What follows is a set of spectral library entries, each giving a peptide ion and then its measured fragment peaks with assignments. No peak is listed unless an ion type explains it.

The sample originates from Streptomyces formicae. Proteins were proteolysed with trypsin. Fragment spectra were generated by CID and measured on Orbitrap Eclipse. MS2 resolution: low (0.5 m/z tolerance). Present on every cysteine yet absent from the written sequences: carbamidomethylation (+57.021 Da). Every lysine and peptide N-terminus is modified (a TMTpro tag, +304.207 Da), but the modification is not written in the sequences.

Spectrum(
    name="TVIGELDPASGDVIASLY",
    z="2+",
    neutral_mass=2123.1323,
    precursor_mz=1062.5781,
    ions={
    618.46: (189, "b3"),
    804.47: (108, "b5"),
    917.61: (375, "b6"),
    1032.62: (1000, "b7"),
    1033.64: (323, "b7 isotope"),
    1092.60: (453, "y11"),
    1200.66: (228, "b9"),
    1207.67: (172, "y12"),
    1287.64: (139, "b10"),
    1558.77: (202, "b13"),
    1619.80: (137, "y16"),
    1671.97: (342, "b14"),
    1742.90: (143, "b15")
}
)
ID confidence: 99%